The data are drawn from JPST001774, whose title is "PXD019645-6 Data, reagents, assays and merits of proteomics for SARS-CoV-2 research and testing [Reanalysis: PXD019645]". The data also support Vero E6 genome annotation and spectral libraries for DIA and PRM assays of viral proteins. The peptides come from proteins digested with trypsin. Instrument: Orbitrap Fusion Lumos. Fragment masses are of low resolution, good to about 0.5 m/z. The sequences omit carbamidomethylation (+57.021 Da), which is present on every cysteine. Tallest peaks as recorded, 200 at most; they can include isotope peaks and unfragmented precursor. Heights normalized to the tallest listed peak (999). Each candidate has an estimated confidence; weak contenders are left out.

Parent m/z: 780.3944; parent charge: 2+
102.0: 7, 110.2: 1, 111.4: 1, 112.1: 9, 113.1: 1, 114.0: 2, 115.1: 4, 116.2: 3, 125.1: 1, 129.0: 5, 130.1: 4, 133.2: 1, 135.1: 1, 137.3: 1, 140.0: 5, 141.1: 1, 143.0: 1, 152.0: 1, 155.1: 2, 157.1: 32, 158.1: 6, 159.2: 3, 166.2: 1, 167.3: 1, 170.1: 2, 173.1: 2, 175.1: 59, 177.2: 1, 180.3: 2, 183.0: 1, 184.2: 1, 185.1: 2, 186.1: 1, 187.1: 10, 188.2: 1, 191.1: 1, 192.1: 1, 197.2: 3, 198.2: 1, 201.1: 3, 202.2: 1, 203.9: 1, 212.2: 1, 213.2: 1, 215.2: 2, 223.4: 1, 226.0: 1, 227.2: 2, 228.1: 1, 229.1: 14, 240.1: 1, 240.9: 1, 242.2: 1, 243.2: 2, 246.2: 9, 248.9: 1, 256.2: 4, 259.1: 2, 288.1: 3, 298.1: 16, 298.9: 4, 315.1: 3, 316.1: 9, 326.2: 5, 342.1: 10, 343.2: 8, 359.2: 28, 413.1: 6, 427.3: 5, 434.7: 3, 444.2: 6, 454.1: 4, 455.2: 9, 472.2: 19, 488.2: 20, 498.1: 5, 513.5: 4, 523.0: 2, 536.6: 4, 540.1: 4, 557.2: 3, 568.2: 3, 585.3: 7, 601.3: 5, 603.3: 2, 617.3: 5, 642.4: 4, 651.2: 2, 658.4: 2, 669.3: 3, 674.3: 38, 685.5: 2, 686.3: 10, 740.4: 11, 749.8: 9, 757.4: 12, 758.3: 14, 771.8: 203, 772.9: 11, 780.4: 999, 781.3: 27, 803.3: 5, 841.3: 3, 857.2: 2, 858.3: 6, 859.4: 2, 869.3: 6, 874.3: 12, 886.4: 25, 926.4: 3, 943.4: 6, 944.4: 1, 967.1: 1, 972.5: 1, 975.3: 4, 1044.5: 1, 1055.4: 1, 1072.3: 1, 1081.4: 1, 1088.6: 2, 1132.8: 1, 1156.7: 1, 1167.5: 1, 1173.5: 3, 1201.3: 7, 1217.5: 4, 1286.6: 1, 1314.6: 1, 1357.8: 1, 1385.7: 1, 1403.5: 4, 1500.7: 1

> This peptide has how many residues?
Peptide length = 13 residues.

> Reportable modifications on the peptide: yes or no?
Nope.

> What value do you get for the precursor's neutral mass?
1558.774 Da. Working: subtract the proton mass 1.00728 from the m/z, then multiply by 2.

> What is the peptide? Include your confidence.
RWELTAEGEEIAR (99%)

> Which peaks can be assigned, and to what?
mz,ion
129.0,a(1)
157.1,y(1)-18
175.1,y(1)
229.1,y(2)-17
246.2,y(2)
326.2,b(2)-17
342.1,y(3)-17
343.2,b(2)
359.2,y(3)
444.2,a(3)
454.1,b(3)-18
455.2,b(3)-17
472.2,b(3)
488.2,y(4)
585.3,b(4)
617.3,y(5)
674.3,y(6)
686.3,b(5)
740.4,b(6)-17
757.4,b(6)
771.8,parent-18^2
803.3,y(7)
869.3,b(7)-17
874.3,y(8)
886.4,b(7)
943.4,b(8)
944.4,b(8) isotope
975.3,y(9)

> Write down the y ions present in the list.
y1, y2, y3, y4, y5, y6, y7, y8 and y9.

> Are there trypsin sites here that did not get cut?
The enzyme failed to cut after R1, giving a count of 1.

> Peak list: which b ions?
b2, b3, b4, b5, b6, b7 and b8.

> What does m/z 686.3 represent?
That peak, m/z 686.3, is b(5): the first 5 residues (RWELT), charge 1+.